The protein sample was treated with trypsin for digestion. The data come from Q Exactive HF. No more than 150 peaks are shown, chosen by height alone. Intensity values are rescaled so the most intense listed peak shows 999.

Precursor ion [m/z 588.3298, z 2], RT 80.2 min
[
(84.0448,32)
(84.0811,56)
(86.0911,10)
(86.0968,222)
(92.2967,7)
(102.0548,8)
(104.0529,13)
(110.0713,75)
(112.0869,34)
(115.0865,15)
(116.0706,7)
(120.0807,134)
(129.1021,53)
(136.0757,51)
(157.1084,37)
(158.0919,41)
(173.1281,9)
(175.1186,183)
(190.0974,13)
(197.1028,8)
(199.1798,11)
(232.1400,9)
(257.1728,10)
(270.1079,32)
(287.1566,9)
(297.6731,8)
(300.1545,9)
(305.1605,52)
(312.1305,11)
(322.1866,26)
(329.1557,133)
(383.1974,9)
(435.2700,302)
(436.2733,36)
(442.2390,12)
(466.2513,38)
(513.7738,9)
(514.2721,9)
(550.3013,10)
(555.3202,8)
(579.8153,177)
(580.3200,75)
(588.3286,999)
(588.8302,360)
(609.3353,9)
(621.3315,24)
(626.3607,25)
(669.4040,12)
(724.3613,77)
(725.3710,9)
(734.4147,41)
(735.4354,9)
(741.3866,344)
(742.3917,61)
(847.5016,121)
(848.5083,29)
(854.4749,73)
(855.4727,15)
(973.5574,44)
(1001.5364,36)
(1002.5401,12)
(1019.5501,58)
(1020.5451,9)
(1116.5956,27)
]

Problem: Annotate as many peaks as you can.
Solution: 86.0968 is Imm-L/I; 112.0869 is Imm-R-NH3; 120.0807 is Imm-F; 157.1084 is y1-H2O; 158.0919 is y1-NH3; 175.1186 is y1; 197.1028 is b2-NH3; 300.1545 is int. LAD; 305.1605 is y2-NH3; 312.1305 is b3-NH3; 322.1866 is y2; 329.1557 is b3; 435.2700 is y3; 436.2733 is y3 isotope; 442.2390 is b4; 550.3013 is y4; 555.3202 is b5; 579.8153 is p-NH3++; 580.3200 is p-NH3++ isotope; 588.3286 is p++; 588.8302 is p++ isotope; 609.3353 is b6-NH3; 621.3315 is y5; 626.3607 is b6; 724.3613 is b7-NH3; 725.3710 is b7-NH3 isotope; 734.4147 is y6; 741.3866 is b7; 742.3917 is b7 isotope; 847.5016 is y7; 848.5083 is y7 isotope; 854.4749 is b8; 855.4727 is b8 isotope; 1001.5364 is b9; 1002.5401 is b9 isotope; 1019.5501 is y9; 1020.5451 is y9 isotope

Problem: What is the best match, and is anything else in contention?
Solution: RGDILADLFR (very strong)

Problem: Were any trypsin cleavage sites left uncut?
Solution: Yes, 1; the enzyme did not cut after R1.

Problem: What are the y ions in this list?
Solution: y1, y2, y3, y4, y5, y6, y7 and y9.